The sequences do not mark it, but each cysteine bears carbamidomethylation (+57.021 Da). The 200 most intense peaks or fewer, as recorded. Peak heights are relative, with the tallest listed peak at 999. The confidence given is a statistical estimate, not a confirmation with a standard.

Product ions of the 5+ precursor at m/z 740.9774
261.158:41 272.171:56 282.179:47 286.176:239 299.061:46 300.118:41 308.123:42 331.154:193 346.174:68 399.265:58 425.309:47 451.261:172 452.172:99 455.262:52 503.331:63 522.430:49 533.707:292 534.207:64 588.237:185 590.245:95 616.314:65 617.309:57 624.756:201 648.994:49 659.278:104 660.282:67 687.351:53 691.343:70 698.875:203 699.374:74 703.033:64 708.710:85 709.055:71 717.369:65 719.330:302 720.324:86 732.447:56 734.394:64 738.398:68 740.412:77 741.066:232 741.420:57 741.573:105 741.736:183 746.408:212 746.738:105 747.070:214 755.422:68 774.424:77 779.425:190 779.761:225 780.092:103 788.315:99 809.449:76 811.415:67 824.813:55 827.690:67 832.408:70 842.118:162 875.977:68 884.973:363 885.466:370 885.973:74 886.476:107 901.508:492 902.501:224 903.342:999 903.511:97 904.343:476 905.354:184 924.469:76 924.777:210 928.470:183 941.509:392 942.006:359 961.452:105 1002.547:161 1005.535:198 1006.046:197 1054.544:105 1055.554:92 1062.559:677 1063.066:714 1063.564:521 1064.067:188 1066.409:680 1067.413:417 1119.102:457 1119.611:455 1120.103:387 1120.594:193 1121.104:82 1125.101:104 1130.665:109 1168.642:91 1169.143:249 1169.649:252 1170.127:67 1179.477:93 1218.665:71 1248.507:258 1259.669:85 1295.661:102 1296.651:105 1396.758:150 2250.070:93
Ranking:
- [Carbamyl]-RMPCAEDYLSVVLNQLCVLHEKTPVSDRVTK (0.99)
Calculated mass: 3699.8535 Da
Error: -0.8 ppm
Backbone bonds with an ion: 20 of 30
Taxon: Homo sapiens
Precursor neutral mass: 3699.851 Da
Order not fixed by the main ion series: R1-M2, P3-C4, S10-V11, C17-V18, P24-D27, R28-K31
Fragment assignments:
ion	m/z
y4	503.331
y8	901.508
y8^2	451.261
y9 +T	1002.547
y10 +K	1130.665
y11 +E	1259.669
y12 +H	1396.758
y12^2	698.875
y13^2 +L	755.422
y15^2 +CV	884.973
y16^2 +L	941.509
y17^2 +Q	1005.535
y18^2 +N	1062.559
y18^3	708.710
y19^2 +L	1119.102
y19^3	746.408
y20^2 +V	1168.642
y20^3	779.425
b2 +[Carbamyl]-RM	331.154
b4 +PC	588.237
b5 +A	659.278
b6 +E	788.315
b7 +D	903.342
b7^2	452.172
b8 +Y	1066.409
b8^2	533.707
b9 +L	1179.477
b9^2	590.245
y15-H2O^2	875.977
b10-H2O	1248.507
b10-H2O^2	624.756
internal-SVV	286.176
internal-VLNQ	455.262
b8^2 13C	534.207
b5 13C	660.282
y12^2 13C	699.374
y19^3 13C	746.738
y19^3 13C2	747.070
y20^3 13C	779.761
y20^3 13C2	780.092
b7 13C	904.343
b7 13C2	905.354
y16^2 13C	942.006
y17^2 13C	1006.046
y18^2 13C	1063.066
y18^2 13C2	1063.564
y18^2 13C3	1064.067
b8 13C	1067.413
y19^2 13C	1119.611
y19^2 13C2	1120.103
y20^2 13C	1169.143
y20^2 13C2	1169.649

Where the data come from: The biological material was derived from Homo sapiens. The sample: material: urine; method: MStern blot, Q Exactive, 75 min gradient, DDA. Proteolysis was carried out with trypsin. How were the ions fragmented? By HCD.